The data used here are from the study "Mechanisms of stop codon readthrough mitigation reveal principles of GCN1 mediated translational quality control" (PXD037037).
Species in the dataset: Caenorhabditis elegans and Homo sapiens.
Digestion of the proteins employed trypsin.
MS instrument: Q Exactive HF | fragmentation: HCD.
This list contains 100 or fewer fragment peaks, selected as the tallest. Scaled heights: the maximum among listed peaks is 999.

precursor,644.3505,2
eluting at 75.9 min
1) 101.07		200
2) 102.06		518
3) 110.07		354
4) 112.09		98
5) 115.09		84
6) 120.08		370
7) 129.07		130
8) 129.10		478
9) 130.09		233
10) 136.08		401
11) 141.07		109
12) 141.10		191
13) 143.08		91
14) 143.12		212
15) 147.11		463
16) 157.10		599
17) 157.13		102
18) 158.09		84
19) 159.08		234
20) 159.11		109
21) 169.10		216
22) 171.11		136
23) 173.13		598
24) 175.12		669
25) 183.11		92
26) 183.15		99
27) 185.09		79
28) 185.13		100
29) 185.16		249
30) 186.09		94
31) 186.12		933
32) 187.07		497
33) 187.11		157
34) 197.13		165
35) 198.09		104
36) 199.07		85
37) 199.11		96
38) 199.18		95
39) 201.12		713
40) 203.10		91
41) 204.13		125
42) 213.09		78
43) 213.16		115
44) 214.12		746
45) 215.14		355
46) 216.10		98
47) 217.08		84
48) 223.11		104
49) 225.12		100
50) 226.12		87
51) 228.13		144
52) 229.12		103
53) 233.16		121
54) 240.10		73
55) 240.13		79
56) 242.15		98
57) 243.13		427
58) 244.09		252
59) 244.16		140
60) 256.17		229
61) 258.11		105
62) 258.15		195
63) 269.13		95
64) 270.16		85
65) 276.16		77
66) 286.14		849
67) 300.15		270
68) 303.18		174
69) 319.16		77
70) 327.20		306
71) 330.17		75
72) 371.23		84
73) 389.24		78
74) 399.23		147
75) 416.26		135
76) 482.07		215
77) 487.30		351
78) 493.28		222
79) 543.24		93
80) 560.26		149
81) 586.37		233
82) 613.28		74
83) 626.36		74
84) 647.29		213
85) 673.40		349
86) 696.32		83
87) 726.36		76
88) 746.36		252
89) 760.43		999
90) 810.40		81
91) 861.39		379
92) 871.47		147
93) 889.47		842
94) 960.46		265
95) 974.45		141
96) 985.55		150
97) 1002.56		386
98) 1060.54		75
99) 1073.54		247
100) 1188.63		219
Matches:
#1 VGELESSVALQR - 99%
PTMs: none
Calculated monoisotopic mass: 1286.6830 Da
Mass error: +2.7 ppm
Bonds covered: 11 of 11
Source protein: AMPK1_CBM domain-containing protein (CELE_F46H5.7, H2L049)
Protein positions: 401-412
Organism: Caenorhabditis elegans
Measured neutral mass: 1286.686 Da
Fragment annotation:
101.07: imm(Q)
102.06: imm(E)
112.09: imm(R-NH3)
129.10: a(2)
157.10: b(2)
158.09: y(1)-NH3
175.12: y(1)
258.15: a(3)
286.14: b(3)
300.15: internal-GEL
303.18: y(2)
330.17: internal-LES
371.23: a(4)
399.23: b(4)
416.26: y(3)
487.30: y(4)
586.37: y(5)
673.40: y(6)
760.43: y(7)
871.47: y(8)-H2O
889.47: y(8)
1002.56: y(9)
1188.63: y(11)